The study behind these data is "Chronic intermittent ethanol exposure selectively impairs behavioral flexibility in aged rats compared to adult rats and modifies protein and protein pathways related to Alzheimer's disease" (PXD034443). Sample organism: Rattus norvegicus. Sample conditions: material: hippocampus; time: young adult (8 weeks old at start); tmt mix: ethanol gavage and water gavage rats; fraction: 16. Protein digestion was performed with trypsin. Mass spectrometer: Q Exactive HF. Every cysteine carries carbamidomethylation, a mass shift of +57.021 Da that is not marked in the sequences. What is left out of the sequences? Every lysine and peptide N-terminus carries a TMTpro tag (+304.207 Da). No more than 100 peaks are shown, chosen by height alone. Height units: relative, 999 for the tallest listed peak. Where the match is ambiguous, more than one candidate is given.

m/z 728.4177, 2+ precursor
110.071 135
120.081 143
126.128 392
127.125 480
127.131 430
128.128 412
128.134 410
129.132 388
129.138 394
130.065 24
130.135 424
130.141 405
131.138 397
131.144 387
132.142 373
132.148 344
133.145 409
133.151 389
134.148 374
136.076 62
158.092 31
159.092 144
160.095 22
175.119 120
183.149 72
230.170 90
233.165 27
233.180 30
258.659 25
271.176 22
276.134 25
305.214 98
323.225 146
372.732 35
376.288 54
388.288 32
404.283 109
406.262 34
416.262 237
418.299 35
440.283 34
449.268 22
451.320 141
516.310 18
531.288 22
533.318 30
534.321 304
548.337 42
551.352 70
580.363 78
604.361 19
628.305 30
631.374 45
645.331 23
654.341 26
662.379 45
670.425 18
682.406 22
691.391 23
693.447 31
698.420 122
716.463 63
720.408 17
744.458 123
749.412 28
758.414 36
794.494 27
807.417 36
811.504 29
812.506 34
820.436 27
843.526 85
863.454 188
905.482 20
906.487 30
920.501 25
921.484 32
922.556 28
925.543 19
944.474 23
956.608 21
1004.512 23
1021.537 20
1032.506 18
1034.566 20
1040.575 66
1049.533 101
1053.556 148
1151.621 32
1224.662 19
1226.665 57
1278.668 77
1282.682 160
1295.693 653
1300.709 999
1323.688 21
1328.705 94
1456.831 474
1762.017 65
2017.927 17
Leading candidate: VFFINDQLR
Est. probability: 0.99
Mods: only the fixed ones; Chemical formula: C62[13C]7H107N15[15N]2O17; Calculated monoisotopic mass: 1454.8206 Da; Precursor error: +0.1 ppm; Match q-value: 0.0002; Source protein: Pleckstrin homology domain containing A7 (Plekha7, A0A0G2K6Z8); Position in protein: 24-32; Neutral mass: 1454.821 Da; Residues the ladder does not order: Q7-L8
Matched peaks:
127.125 tag reporter
127.131 tag reporter
130.135 tag reporter
128.128 tag reporter
128.134 tag reporter
133.145 tag reporter
130.141 tag reporter
131.138 tag reporter
129.138 tag reporter
126.128 tag reporter
133.151 tag reporter
129.132 tag reporter
131.144 tag reporter
134.148 tag reporter
132.142 tag reporter
132.148 tag reporter
416.262 y(3)
120.081 Imm-F
698.420 b(3)
175.119 y(1)
404.283 b(1)
305.214 tag ion
551.352 b(2)
1040.575 b(6)
376.288 a(1)
758.414 y(6)
158.092 y(1)-NH3
628.305 y(5)-NH3
811.504 b(4)
645.331 y(5)
531.288 y(4)
271.176 y(2)-NH3
905.482 y(7)
925.543 b(5)
670.425 a(3)